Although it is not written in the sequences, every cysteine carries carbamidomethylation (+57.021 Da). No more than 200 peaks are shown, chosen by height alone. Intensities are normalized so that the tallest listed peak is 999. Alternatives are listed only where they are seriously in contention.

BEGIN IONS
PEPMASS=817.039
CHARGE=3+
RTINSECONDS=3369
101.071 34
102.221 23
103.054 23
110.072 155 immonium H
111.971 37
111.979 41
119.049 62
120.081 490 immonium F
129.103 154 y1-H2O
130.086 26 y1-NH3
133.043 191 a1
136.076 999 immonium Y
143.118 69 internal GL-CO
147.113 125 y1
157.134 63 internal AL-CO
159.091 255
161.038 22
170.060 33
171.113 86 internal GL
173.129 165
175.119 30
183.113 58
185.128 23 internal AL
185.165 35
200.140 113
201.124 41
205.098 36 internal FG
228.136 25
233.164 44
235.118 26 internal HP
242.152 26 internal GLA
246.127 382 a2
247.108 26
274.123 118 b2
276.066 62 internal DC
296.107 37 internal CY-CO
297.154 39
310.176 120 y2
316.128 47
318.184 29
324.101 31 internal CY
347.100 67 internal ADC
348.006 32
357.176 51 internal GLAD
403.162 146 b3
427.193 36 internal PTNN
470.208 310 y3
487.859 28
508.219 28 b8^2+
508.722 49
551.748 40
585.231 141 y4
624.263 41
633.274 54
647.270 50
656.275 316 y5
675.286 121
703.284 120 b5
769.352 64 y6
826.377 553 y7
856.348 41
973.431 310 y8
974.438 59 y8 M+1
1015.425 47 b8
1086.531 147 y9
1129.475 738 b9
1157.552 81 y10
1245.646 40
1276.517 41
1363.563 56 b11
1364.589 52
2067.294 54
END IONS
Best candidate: CLEYHPTNNYALFGLADCYK (confidence 0.99)
PTMs: only the fixed ones | Formula: C110H157N27O33S2 | Calculated mass: 2448.0879 Da | Protein match: TPR protein (TPE_1900, S6A8T2) | Stretches of unproven order: C1-L2, Y4-H5, P6-N8

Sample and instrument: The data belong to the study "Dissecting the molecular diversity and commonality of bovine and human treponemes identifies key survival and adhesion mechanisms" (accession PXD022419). Digestion of the proteins employed trypsin. Acquisition was done on Q Exactive.